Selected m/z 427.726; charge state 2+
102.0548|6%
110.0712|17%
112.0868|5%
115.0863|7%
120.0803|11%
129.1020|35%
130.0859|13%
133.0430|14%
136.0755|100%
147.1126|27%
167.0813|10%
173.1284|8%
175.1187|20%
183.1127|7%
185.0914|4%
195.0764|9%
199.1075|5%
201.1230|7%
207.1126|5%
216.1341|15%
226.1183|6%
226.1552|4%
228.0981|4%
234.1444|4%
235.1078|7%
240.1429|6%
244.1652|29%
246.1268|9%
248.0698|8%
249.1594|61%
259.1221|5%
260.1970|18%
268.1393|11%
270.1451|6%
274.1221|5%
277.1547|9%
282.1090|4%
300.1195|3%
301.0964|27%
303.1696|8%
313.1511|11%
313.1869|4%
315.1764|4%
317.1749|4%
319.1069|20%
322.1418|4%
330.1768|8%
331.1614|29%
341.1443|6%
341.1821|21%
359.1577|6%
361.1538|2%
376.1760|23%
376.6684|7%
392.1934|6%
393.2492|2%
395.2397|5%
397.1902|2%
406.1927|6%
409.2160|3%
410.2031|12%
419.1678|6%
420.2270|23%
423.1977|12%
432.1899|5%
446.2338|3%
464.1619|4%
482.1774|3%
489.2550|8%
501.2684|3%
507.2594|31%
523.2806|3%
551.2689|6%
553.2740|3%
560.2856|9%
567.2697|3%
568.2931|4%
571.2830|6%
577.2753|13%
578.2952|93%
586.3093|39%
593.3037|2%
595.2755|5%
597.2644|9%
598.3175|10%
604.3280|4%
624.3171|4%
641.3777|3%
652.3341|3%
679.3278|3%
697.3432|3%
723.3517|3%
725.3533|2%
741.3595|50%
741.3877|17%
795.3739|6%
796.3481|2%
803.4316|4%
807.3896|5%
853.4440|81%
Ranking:
* LYASC[Carbamidomethyl]LK [99%]
Chemical formula: C38H63N9O11S
Intensity explained: 44%
Backbone bonds with an ion: 6 of 6
Measured neutral mass: 853.437 Da
Order not shown by the fragments: none
Fragment assignments: 147.1126 -> y1, 260.1970 -> y2, 420.2270 -> y3, 507.2594 -> y4, 578.2952 -> y5, 741.3595 -> y6, 277.1547 -> b2, 129.1020 -> y1-H2O, 130.0859 -> y1-NH3, 560.2856 -> y5-H2O, 723.3517 -> y6-H2O, 249.1594 -> a2, 301.0964 -> ASC[Carbamidomethyl]-H2O internal, 319.1069 -> ASC[Carbamidomethyl] internal, 322.1418 -> YAS internal, 361.1538 -> SC[Carbamidomethyl]L internal, 432.1899 -> ASC[Carbamidomethyl]L internal, 133.0430 -> immonium C(cam), 136.0755 -> immonium Y

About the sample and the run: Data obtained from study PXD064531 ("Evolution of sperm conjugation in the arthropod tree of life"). Experimental condition: organism: Cuerna striata; material: spermatostyles (pooled from several males); extract: SDS-PAGE gel slice, in-gel tryptic digest; fraction: gel slice 3. Digestion: trypsin. The experiment used Orbitrap Fusion Lumos as its mass spectrometer.